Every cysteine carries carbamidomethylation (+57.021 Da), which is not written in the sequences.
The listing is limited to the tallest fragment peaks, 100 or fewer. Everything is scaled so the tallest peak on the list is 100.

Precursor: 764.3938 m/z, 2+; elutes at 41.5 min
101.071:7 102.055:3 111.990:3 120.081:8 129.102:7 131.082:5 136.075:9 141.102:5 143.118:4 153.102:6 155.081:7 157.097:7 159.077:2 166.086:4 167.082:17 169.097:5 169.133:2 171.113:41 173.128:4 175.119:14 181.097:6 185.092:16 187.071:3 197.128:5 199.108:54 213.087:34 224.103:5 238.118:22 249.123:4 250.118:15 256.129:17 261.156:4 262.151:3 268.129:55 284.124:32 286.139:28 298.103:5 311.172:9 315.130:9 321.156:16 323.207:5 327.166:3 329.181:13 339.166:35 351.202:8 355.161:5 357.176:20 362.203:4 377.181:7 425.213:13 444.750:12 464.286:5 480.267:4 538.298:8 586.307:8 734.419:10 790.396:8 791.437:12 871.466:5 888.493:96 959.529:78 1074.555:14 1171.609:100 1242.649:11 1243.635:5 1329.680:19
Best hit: TPSAPDAPGPVIYSR - very high, 99%
Modified residues: none | Matched intensity: 86% | Bonds covered: 12 of 14 | Precursor neutral mass: 1526.773 Da | Stretches of unproven order: T1-P2, P10-V11
Peak assignments: 131.082 is internal SA-CO, 136.075 is imm. Y, 141.102 is internal AP-CO, 155.081 is internal PG, 157.097 is internal PS-CO, 159.077 is internal SA, 167.082 is internal PS-H2O, 169.097 is internal AP, 169.133 is internal PV-CO, 171.113 is a2, 175.119 is y1, 181.097 is b2-H2O, 185.092 is internal PS, 187.071 is internal DA, 197.128 is internal PV, 199.108 is b2, 213.087 is internal PD, 238.118 is internal PSA-H2O, 256.129 is internal PSA, 262.151 is y2, 268.129 is b3-H2O, 284.124 is internal APD, 286.139 is b3, 329.181 is a4, 339.166 is b4-H2O, 351.202 is internal PGPV, 355.161 is internal APDA, 357.176 is b4, 425.213 is y3, 444.750 is y8++, 464.286 is internal PGPVI, 480.267 is y9++, 538.298 is y4, 586.307 is y11++, 734.419 is y6, 791.437 is y7, 871.466 is y8-NH3, 888.493 is y8, 959.529 is y9, 1074.555 is y10, 1171.609 is y11, 1242.649 is y12, 1329.680 is y13

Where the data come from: The material is from Synechococcus elongatus PCC 7942 = FACHB-805. Isolated thylakoid membranes digested in-solution with trypsin (Rapigest, ammonium bicarbonate), C18 StageTip desalting; nanoLC-MS/MS on a Q Exactive in data-dependent top-10 mode; label-free quantification in Progenesis QI. Recorded for this sample: strain: PCC 7942; material: isolated thylakoid membranes; genotype: wild type; medium: BG11; treatment: growth light (40 µmol photons m-2 s-1); time: 14 days. Digestion: trypsin. The mass spectrometer used for acquisition was Q Exactive.